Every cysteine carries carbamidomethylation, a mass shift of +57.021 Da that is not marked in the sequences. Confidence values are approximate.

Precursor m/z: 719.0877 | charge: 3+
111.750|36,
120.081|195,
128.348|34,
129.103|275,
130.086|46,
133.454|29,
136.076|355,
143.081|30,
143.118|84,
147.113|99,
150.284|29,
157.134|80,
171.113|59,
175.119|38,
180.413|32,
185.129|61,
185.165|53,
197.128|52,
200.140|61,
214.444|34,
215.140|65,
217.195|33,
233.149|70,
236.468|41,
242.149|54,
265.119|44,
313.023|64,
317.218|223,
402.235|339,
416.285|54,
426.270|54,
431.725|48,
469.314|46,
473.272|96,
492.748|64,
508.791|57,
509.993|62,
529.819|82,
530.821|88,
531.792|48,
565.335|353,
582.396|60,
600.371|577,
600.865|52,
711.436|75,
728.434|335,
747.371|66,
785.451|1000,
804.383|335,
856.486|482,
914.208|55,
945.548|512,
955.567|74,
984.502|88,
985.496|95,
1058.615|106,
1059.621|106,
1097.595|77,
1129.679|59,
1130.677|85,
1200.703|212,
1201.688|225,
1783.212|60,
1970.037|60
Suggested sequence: KLVQIEYALAAVAGGAPSVGIK (very high, 99%)
PTMs: none
Monoisotopic mass: 2154.2412 Da
Precursor error: +0.0 ppm
Matched intensity: 66%
Cleavages seen: 14 of 21
Organism: Homo sapiens
Neutral mass: 2154.241 Da
Ions assigned: y1 at 147.113, y3 at 317.218, y4 at 416.285, y6 at 600.371, y8 at 728.434, y9 at 785.451, y10 at 856.486, y11 at 955.567, b4 at 469.314, b5 at 582.396, b6 at 711.436, b8 at 945.548, b8^2 at 473.272, b9 at 1058.615, b9^2 at 529.819, b10 at 1129.679, b10^2 at 565.335, b11 at 1200.703, y1-18 at 129.103, y1-17 at 130.086, AA internal at 143.081, AV-28 internal at 143.118, AL-28 internal at 157.134, AV internal at 171.113, AL internal at 185.129, QI internal at 242.149, immonium Y at 136.076, b9 M+1 at 1059.621

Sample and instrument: The sample analysed here came from Homo sapiens. Fragmentation technique: HCD.